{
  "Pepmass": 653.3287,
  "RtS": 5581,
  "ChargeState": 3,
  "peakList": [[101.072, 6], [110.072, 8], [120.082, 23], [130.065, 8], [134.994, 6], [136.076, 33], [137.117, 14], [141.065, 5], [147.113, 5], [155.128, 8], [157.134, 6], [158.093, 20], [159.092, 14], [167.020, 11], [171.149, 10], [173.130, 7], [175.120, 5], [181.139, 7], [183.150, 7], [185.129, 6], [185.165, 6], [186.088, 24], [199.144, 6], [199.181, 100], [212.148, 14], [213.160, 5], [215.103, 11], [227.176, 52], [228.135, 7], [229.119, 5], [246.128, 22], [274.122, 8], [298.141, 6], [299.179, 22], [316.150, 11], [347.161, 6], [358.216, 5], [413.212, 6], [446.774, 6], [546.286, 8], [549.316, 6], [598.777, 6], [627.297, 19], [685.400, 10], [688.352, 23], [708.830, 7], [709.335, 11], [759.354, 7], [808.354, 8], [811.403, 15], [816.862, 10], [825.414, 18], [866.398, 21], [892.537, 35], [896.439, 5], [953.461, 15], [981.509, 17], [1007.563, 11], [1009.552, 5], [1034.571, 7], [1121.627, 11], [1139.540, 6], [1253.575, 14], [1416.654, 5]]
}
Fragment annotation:
155.128,y_1 +K(+8.01)
212.148,y_2 +G
299.179,y_3 +S
688.352,y_8
825.414,y_9 +H
413.212,y_9 2+
896.439,y_10 +A
953.461,y_11 +G
1139.540,y_12 +W
598.777,y_13 2+ +G
1253.575,y_14 +G
627.297,y_14 2+
1416.654,y_15 +Y
708.830,y_15 2+
759.354,y_16 2+ +T
816.862,y_17 2+ +D
866.398,y_18 2+ +V
227.176,b_2 +II
137.117,y_1-H2O
808.354,y_17-NH3 2+
199.181,a_2
185.165,internal-IV-CO
186.088,internal-GGA
213.160,internal-IV
215.103,internal-VD
298.141,internal-VDT-H2O
316.150,internal-VDT
110.072,imm(H)
120.082,imm(F)
136.076,imm(Y)
159.092,imm(W)
709.335,y_15 2+ 13C
Peptide: IIVDTYGGWGAHGGGAFSGK(+8.01)
ID confidence: 99%
Theoretical neutral mass: 1956.9574 Da | Bond coverage: 14 of 19 | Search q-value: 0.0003 | Measured neutral mass: 1956.964 Da

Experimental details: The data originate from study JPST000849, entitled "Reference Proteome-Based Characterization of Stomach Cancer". Biological source: Homo sapiens. Conditions of this sample: strain: SNU-1; material: cells; health: stomach cancer; fraction: fraction 7. The digesting enzyme was trypsin. MS/MS on Q Exactive, fragmentation by HCD.